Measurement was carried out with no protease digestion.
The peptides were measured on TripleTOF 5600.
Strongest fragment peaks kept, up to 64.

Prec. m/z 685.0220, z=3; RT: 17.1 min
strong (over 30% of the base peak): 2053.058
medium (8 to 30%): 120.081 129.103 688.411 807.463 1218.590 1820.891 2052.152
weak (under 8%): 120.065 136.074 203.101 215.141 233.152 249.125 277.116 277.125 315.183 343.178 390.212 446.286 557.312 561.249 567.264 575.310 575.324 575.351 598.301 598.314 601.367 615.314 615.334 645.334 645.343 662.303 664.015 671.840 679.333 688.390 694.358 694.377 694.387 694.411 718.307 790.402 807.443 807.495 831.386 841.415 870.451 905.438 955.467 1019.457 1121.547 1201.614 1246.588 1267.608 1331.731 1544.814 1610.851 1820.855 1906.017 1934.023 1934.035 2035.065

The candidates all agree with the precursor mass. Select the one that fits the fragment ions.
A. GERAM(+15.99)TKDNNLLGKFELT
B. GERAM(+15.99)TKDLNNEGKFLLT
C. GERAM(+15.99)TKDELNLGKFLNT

A; GERAM(+15.99)TKDNNLLGKFELT.

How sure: 99%
Peaks accounted for: 120.065 y1; 120.081 imm. F; 215.141 y2-H2O; 233.152 y2; 315.183 a3; 343.178 b3; 561.249 b5; 567.264 b10++; 598.301 b6-CH4SO; 662.303 b6; 671.840 b12-NH3++; 679.333 precursor-NH3+++; 694.377 y6; 790.402 b7; 807.463 y7; 905.438 b8; 955.467 b9-CH4SO; 1019.457 b9; 1246.588 b11; 1544.814 b14; 1820.891 b16; 1934.023 b17; 2053.058 precursor